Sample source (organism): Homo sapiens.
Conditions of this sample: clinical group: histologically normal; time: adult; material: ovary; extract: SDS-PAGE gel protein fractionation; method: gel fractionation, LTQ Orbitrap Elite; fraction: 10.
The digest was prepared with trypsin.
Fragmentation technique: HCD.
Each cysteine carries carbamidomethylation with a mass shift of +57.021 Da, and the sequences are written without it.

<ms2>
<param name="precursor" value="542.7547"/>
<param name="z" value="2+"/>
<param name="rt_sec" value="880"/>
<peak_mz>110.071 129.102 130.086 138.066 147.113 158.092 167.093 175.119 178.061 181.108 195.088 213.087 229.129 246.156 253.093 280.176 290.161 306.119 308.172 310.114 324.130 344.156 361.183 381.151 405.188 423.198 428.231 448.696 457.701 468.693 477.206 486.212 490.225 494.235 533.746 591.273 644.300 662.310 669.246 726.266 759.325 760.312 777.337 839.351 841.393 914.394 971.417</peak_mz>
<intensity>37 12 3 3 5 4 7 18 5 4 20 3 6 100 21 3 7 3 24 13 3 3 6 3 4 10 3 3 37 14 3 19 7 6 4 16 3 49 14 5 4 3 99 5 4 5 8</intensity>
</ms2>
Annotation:
- imm(H), 110.07
- y1-NH3, 158.09
- GH-CO internal, 167.09
- y1, 175.12
- GH internal, 195.09
- y2-NH3, 229.13
- y2, 246.16
- HD internal, 253.09
- a3, 280.18
- b3-H2O, 290.16
- b3, 308.17
- GHD internal, 310.11
- HDA internal, 324.13
- y3-NH3, 344.16
- y3, 361.18
- GHDA internal, 381.15
- b4-H2O, 405.19
- b4, 423.20
- y8-H2O^2, 448.70
- y8^2, 457.70
- y9-H2O^2, 477.21
- y9^2, 486.21
- y4, 490.23
- b5, 494.24
- p-H2O^2, 533.75
- y5, 591.27
- y6-H2O, 644.30
- y6, 662.31
- y7-H2O, 759.33
- y7-NH3, 760.31
- y7, 777.34
- b8, 839.35
- y8, 914.39
- y9, 971.42
Sequence: LGHDATEDAR
Probability correct: 0.99
Runners-up: none
Calculated monoisotopic mass: 1083.4945 Da
Matched intensity: 88%
Taxon: Homo sapiens
Precursor neutral mass: 1083.495 Da